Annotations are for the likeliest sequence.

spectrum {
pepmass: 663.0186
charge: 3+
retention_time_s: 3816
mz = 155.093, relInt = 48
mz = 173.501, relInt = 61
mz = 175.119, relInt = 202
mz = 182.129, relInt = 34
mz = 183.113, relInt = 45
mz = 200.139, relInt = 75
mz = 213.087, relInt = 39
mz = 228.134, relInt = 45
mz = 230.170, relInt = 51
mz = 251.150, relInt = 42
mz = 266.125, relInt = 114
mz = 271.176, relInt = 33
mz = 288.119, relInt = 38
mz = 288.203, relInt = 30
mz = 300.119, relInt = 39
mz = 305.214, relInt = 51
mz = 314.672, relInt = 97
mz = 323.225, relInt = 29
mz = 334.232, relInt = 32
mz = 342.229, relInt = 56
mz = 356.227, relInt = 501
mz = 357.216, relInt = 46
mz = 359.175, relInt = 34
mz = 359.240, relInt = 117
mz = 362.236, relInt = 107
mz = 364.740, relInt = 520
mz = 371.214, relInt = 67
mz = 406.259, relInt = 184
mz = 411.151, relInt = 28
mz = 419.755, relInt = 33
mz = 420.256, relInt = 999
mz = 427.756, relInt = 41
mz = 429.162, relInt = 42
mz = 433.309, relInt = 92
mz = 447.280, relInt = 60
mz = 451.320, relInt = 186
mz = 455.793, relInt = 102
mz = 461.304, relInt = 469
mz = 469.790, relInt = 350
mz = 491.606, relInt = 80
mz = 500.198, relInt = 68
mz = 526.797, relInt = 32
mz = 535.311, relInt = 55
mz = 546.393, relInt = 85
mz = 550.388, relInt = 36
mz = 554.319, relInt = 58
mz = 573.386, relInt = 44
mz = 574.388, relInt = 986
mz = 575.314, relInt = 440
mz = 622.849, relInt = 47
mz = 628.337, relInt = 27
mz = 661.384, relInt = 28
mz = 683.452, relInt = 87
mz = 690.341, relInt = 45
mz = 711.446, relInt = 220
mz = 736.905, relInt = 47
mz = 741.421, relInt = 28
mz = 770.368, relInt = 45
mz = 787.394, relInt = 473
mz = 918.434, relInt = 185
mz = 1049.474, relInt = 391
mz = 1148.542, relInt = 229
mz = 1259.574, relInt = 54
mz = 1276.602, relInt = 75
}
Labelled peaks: 175.119 y1; 288.203 y2; 359.240 y3; 575.314 y5; 690.341 y6; 787.394 y7; 918.434 y8; 1049.474 y9; 1148.542 y10; 1276.602 y11; 362.236 b1; 461.304 b2; 574.388 b3; 711.446 b4; 356.227 b4²⁺; 420.256 b5²⁺; 469.790 b6²⁺; 535.311 b7²⁺; 271.176 y2-NH3; 770.368 y7-NH3; 1259.574 y11-NH3; 526.797 b7-NH3²⁺; 433.309 a2; 546.393 a3; 683.452 a4; 200.139 int QV-CO; 213.087 int PD; 228.134 int QV; 251.150 int LH; 266.125 int HQ; 288.119 int SEA; 300.119 int PDS; 359.175 int QVM; 429.162 int PDSE; 500.198 int PDSEA; 305.214 cleaved tag
Interpretation: [+304.2071]-GVLHQVMMPDSEALR, 99%
Molecular formula: C79[13C]7H144N22[15N]2O25S2 | Mass error: -0.6 ppm | Explained intensity: 77% | Backbone bonds with an ion: 13 of 14 | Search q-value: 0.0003 | Protein match: DnaJ homolog subfamily C member 11 (Dnajc11, A6IUF7) | Organism: Rattus norvegicus | Order not shown by the fragments: S11-E12

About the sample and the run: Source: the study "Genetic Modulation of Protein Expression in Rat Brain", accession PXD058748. Sample from Rattus norvegicus. Sample conditions: material: whole brain. Protein digestion was performed with trypsin. Recorded with HCD fragmentation (instrument: Orbitrap Fusion).